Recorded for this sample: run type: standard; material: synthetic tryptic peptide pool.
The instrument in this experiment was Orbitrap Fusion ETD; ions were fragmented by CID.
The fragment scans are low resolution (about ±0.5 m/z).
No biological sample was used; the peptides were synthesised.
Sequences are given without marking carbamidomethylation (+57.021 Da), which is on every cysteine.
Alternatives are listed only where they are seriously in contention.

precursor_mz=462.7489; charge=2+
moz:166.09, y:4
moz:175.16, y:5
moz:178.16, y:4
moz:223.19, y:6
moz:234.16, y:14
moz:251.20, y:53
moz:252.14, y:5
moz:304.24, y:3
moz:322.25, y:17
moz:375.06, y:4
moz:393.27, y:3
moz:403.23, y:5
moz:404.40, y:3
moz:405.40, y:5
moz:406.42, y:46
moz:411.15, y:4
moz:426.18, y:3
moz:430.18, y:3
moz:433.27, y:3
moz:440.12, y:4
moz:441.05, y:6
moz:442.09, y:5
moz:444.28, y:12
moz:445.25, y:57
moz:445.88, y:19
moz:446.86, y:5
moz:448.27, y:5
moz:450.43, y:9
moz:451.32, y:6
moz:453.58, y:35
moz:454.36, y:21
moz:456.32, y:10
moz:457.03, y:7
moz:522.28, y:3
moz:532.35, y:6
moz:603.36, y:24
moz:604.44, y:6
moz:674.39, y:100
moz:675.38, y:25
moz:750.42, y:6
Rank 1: LHAAEVER
Probability: 95%
Mods: none | Chemical formula: C39H65N13O13 | Share of listed intensity explained: 63% | Residues the ladder does not order: V6-E7
Labelled peaks:
y1+: 175.16
a2+: 223.19
b2-NH3+: 234.16
b2+: 251.20
b3+: 322.25
b4+: 393.27
y3+: 403.23
y7++: 406.42
parent-H2O++: 453.58
b5+: 522.28
y4+: 532.35
y5+: 603.36
y5+ iso1: 604.44
y6+: 674.39
y6+ iso1: 675.38
b7+: 750.42